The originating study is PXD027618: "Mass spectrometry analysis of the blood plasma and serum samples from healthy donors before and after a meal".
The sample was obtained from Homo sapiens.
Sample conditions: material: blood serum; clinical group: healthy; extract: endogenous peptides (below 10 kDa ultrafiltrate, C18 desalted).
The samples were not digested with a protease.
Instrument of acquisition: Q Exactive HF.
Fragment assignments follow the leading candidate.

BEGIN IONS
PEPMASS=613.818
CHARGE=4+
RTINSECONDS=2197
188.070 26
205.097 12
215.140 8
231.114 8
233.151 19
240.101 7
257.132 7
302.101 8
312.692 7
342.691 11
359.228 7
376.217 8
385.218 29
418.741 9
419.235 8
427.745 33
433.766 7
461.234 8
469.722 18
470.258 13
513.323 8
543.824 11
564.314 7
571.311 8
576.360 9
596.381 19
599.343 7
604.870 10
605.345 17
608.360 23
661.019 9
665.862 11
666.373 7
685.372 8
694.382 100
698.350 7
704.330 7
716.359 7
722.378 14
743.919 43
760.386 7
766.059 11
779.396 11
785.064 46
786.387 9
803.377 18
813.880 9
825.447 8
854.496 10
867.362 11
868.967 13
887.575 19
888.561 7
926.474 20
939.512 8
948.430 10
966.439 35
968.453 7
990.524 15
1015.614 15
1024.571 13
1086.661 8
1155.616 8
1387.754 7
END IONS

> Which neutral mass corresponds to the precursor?
With 1.00728 as the proton mass, (m/z − 1.00728) × 4 = 2451.243 Da.

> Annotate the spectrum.
233.151 → y2
887.575 → y8
1015.614 → y9
1086.661 → y10
608.360 → y11^2
665.862 → y12^2
1387.754 → y13
694.382 → y13^2
743.919 → y14^2
825.447 → y15^2
868.967 → y16^2
926.474 → y17^2
990.524 → y18^2
722.378 → y20^3
766.059 → y21^3
785.064 → y22^3
803.377 → b8
966.439 → b9
215.140 → y2-H2O
599.343 → y11-H2O^2
685.372 → y13-H2O^2
948.430 → b9-H2O
302.101 → GDE internal

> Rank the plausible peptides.
VGMGQKDSYVGDEAQSKRGILTL (very strong)

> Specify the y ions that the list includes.
y2, y8, y9, y10, y11, y12, y13, y14, y15, y16, y17, y18, y20, y21 and y22.